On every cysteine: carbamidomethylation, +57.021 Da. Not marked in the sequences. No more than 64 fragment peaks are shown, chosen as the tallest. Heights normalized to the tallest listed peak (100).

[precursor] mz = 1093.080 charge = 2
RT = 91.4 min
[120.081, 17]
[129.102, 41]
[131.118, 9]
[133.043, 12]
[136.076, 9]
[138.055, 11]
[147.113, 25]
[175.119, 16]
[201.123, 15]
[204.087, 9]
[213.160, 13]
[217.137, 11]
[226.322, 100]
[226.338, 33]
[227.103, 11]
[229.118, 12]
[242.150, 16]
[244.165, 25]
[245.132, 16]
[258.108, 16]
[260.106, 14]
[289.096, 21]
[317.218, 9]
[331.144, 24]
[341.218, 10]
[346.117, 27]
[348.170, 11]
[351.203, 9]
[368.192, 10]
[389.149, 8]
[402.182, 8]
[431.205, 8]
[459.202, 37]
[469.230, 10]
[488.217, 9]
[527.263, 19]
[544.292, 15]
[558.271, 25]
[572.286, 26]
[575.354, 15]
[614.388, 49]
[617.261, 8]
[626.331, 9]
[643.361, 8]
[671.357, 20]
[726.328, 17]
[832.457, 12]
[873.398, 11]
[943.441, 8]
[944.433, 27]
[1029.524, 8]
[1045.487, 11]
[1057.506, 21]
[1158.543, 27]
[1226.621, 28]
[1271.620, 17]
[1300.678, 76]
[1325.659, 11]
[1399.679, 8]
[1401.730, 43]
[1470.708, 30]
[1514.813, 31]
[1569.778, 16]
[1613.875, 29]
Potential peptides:
  LGCQIVLTPELEGAEFALPK (confidence 99%)
Modified residues: only the fixed ones
Share of listed intensity explained: 43%
Cleavages seen: 10 of 19
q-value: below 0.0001
Observed mass: 2184.145 Da
Order not fixed by the main ion series: L1-C3, P9-E12, G13-E15, F16-L18
Fragment assignments: 120.081 [immonium F] | 129.102 [y1-H2O] | 133.043 [immonium C(cam)] | 147.113 [y1] | 244.165 [y2] | 258.108 [EGA internal] | 331.144 [b3] | 341.218 [QIV internal] | 346.117 [GCQ internal] | 402.182 [CQI internal] | 431.205 [a4] | 459.202 [b4] | 469.230 [PELE internal] | 544.292 [a5] | 572.286 [b5] | 575.354 [y5] | 643.361 [a6] | 671.357 [b6] | 832.457 [y8] | 1300.678 [y12] | 1401.730 [y13] | 1514.813 [y14] | 1613.875 [y15]

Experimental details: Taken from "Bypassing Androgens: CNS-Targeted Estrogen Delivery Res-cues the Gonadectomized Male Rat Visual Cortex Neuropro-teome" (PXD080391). The analysed material came from Rattus norvegicus. Experimental condition: strain: Brown Norway; material: visual cortex; treatment: orchiectomy. Digestion enzyme: trypsin. Measurements were performed with Orbitrap Exploris 480 as the instrument.